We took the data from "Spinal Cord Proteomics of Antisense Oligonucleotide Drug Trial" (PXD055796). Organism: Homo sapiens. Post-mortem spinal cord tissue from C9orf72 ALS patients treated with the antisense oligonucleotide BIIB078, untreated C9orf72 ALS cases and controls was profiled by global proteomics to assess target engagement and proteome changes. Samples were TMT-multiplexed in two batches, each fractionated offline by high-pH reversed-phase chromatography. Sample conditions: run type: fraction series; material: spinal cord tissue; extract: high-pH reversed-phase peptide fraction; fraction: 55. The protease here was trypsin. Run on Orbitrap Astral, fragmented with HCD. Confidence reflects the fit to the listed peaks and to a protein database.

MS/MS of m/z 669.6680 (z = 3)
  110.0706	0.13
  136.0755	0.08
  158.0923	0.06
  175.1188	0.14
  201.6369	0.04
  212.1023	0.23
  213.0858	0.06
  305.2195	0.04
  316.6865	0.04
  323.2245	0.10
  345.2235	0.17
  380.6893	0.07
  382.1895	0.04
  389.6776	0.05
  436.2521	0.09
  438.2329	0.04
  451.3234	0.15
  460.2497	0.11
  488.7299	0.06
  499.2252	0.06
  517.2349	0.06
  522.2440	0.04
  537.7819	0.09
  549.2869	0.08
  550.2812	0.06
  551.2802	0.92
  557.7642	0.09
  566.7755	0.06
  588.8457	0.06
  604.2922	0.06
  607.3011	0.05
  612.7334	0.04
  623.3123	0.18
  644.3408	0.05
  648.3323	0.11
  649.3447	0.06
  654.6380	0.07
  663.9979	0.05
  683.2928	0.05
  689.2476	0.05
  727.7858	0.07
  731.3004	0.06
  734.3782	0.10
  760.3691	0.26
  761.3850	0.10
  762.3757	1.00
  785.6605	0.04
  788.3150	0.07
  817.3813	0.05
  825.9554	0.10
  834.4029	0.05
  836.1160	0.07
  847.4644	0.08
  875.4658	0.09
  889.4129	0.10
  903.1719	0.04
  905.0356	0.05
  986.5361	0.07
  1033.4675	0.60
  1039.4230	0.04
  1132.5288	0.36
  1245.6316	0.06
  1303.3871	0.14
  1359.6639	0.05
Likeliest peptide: (+304.21)-MDPNIVGSEHYDVAR
Confidence in the match: 0.99
Close rivals: nothing close
Formula: C80[13C]7H136N22[15N]2O28S
Monoisotopic mass: 2005.9852 Da
Matched intensity: 70%
Observed mass: 2005.982 Da
Residues the ladder does not order: V13-A14
Peak assignments: b4+ 762.3757; b2+ 551.2802; y9+ 1033.4675; y10+ 1132.5288; y6+ 760.3691; internal-PN 212.1023; y5+ 623.3123; y3+ 345.2235; y1+ 175.1188; imm. H 110.0706; b3+ 648.3323; y4+ 460.2497; a4+ 734.3782; y7+ 889.4129; b5+ 875.4658; y10-H2O++ 557.7642; b1+ 436.2521; imm. Y 136.0755; a5+ 847.4644; y6++ 380.6893; y8++ 488.7299; y10++ 566.7755; y11+ 1245.6316; y9++ 517.2349; y1-NH3+ 158.0923; internal-DP 213.0858; p-NH3+++ 663.9979; y12+ 1359.6639